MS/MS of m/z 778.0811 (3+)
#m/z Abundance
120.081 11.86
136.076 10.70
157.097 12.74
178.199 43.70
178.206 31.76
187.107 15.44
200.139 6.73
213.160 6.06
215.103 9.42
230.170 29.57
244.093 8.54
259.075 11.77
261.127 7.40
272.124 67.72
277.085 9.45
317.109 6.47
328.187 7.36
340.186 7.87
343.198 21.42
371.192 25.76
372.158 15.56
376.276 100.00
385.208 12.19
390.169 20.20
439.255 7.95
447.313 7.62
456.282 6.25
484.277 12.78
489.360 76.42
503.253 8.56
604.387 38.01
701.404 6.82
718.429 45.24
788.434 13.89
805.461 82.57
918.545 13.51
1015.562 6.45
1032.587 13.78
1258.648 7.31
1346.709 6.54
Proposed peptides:
* GVDVIIEM(ox)LANENLSNDLK(tmt) | 99%
Modifications: oxidation on M8 and a TMT 6/10/11-plex tag on K19 | Theoretical neutral mass: 2331.2195 Da | Mass error: +0.9 ppm | Bonds covered: 12 of 18 | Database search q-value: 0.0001 | Precursor neutral mass: 2331.221 Da | Residues whose order the peaks leave open: G1-V2, I6-L9, A10-E12
Labelled peaks:
- b2+, 157.097
- int(VD-CO), 187.107
- int(VI), 213.160
- int(VD), 215.103
- intact tag, 230.170
- int(NE), 244.093
- int(EM(ox)-H2O), 259.075
- int(M(ox)L), 261.127
- b3+, 272.124
- int(EM(ox)), 277.085
- int(SND), 317.109
- int(DVI), 328.187
- a4+, 343.198
- b4+, 371.192
- int(IEM(ox)-H2O), 372.158
- y1+, 376.276
- int(IEM(ox)), 390.169
- a5+, 456.282
- b5+, 484.277
- y2+, 489.360
- int(IIEM(ox)), 503.253
- y3+, 604.387
- y4-NH3+, 701.404
- y4+, 718.429
- y5-NH3+, 788.434
- y5+, 805.461
- y6+, 918.545
- y7-NH3+, 1015.562
- y7+, 1032.587
- y9-NH3+, 1258.648
- y10+, 1346.709

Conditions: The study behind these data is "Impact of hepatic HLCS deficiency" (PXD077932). In terms of species, the sample is from Mus musculus. Recorded for this sample: run type: fraction series; material: liver; genotype: Hlcs floxed; time: 24 h fasted; tmt mix: eGFP-injected control and iCre-injected Hlcs liver knockout; fraction: 1. Proteins were proteolysed with trypsin. The instrument in this experiment was Orbitrap Fusion Lumos; ions were fragmented by HCD.